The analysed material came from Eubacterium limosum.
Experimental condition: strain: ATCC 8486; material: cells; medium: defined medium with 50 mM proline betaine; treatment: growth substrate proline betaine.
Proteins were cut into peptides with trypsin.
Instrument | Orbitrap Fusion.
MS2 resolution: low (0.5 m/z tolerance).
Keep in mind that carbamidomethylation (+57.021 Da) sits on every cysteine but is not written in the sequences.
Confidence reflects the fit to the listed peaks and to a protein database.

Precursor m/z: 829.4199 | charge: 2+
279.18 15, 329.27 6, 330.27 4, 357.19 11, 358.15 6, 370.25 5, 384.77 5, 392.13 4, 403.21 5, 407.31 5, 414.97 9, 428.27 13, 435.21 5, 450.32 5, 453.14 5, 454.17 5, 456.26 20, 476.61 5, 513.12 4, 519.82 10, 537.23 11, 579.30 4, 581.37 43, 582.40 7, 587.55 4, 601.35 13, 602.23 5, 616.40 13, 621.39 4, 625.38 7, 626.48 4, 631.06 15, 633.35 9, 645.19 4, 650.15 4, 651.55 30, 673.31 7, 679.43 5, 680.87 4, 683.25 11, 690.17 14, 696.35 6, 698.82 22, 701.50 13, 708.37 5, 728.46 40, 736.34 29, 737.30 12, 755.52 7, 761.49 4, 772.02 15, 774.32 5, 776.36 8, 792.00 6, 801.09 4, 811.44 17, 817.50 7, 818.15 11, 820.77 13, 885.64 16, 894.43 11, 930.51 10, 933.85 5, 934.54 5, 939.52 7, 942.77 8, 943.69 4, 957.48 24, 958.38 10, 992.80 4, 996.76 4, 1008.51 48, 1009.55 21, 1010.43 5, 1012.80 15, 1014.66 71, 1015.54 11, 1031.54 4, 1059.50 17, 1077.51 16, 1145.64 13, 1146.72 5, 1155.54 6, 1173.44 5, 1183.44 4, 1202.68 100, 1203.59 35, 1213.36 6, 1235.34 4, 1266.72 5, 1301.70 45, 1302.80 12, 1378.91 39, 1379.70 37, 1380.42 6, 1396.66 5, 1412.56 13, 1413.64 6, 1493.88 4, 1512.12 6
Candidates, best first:
1) DAGIVGMGGATFPTHVK: 99%
Calculated mass: 1656.8294 Da
Precursor error: -2.5 ppm
Explained intensity: 54%
Assignments:
y5 581.37
y6 728.46
y9 957.48
y10 1014.66
y11 1145.64
y12 1202.68
y13 1301.70
y13++ 651.55
y15++ 736.34
y16++ 772.02
b4 357.19
b5 456.26
b8 701.50
b11 930.51
b12 1077.51
b15 1412.56
y9-H2O 939.52
b8-H2O 683.25
b12-H2O 1059.50
b16-H2O 1493.88
a4 329.27
a5 428.27
a7 616.40
b10-H2O or y7-H2O 811.44
precursor-H2O++ 820.77
y5 iso1 582.40
y9 iso1 958.38
y10 iso1 1015.54
y11 iso1 1146.72
y12 iso1 1203.59
y13 iso1 1302.80
b15 iso1 1413.64